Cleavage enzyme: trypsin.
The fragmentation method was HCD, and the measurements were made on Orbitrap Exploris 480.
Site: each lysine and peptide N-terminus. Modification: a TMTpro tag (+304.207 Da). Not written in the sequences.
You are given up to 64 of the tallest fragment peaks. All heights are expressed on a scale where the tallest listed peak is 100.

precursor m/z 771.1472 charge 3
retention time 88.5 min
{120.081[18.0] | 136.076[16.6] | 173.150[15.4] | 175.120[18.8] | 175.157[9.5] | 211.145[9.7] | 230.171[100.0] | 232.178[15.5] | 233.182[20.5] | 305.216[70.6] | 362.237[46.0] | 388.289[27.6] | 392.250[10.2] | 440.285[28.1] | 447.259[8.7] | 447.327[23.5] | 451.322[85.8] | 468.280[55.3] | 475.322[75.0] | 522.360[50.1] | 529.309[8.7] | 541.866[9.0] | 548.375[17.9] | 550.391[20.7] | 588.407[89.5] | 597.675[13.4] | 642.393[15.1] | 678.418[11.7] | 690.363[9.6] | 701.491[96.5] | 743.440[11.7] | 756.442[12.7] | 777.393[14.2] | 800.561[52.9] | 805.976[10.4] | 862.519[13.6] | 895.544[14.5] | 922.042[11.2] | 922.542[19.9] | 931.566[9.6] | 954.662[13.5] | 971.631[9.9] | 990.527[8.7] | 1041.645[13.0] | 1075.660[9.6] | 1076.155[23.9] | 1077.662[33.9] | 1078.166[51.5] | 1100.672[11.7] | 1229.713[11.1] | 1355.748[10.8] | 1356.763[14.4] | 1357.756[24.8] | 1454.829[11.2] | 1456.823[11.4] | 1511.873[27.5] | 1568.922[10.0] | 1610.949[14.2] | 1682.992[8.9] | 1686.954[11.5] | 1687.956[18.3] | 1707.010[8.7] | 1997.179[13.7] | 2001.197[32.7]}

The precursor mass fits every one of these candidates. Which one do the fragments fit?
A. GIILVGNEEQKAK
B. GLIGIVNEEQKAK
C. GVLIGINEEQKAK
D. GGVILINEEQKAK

Which one? A, GIILVGNEEQKAK. Count the b and y ions that match: 18 for A, 14 for B, 11 for C and 11 for D.

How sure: 99%
Assignments:
* 305.216 = intact tag
* 362.237 = b1
* 447.327 = a2
* 451.322 = y1
* 475.322 = b2
* 522.360 = y2
* 541.866 = y4^2
* 588.407 = b3
* 701.491 = b4
* 756.442 = y8^2
* 800.561 = b5
* 805.976 = y9^2
* 862.519 = y10^2
* 895.544 = b11^2
* 922.542 = b12-NH3^2
* 954.662 = y3
* 971.631 = b7
* 1100.672 = b8
* 1229.713 = b9
* 1511.873 = y8
* 1610.949 = y9
* 1707.010 = y10-NH3